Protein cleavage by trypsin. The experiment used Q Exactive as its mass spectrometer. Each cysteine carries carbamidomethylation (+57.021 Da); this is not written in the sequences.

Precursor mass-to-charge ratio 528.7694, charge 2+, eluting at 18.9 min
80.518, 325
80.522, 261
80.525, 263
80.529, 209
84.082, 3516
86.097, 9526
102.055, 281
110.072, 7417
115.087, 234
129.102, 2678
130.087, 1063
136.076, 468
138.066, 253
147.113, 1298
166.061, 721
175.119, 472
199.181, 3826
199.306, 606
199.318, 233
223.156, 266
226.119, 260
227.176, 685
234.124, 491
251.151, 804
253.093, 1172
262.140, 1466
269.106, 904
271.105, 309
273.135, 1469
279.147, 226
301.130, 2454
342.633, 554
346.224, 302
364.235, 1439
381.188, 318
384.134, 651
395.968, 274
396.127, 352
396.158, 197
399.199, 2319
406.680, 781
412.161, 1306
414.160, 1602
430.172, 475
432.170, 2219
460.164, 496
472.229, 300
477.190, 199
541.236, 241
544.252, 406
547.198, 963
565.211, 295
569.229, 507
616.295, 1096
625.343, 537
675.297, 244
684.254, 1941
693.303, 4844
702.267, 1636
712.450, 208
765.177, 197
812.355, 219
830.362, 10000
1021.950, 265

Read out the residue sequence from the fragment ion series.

Precursor m/z 528.7694 at 2+ works out to 1055.524 Da neutral mass.

y series from the C-terminal end, starting value H2O + H+ (19.018):
y1 147.113: +128.095 = K
y2 262.140: +115.027 = D
y3 399.199: +137.059 = H
y5 693.303: +294.104 = a gap consistent with F + M(+15.99), or M + Y
y6 830.362: +137.059 = H
From the last y ion to the whole peptide (MH+): 226.17 = tentatively L/I + L/I

b ladder from the N-terminus, baseline proton = 1.007:
b2 227.176: +226.169 = tentatively L/I + L/I
b3 364.235: +137.059 = H

What the steps support is {226.169}H{294.104}HDK; they leave the rest open.

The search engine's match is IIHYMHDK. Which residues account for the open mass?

226.169: II, 226.168 by calculation
294.104: YM, 294.104 by calculation
The peptide's calculated mass is 1055.522 Da.

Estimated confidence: 0.99
Ions assigned:
mz,ion
84.082,K-NH3 immonium
86.097,L/I immonium
110.072,H immonium
129.102,y(1)-H2O
130.087,y(1)-NH3
136.076,Y immonium
147.113,y(1)
199.181,a(2)
223.156,int(IH-CO)
227.176,b(2)
251.151,int(IH)
253.093,int(HD)
262.140,y(2)
269.106,int(MH)
273.135,int(HY-CO)
301.130,int(HY)
346.224,b(3)-H2O
364.235,b(3)
381.188,y(3)-H2O
384.134,int(MHD)
399.199,y(3)
406.680,y(6)-H2O++
432.170,int(HYM)
472.229,y(7)++
547.198,int(YMHD)
569.229,int(HYMH)
675.297,y(5)-H2O
693.303,y(5)
812.355,y(6)-H2O
830.362,y(6)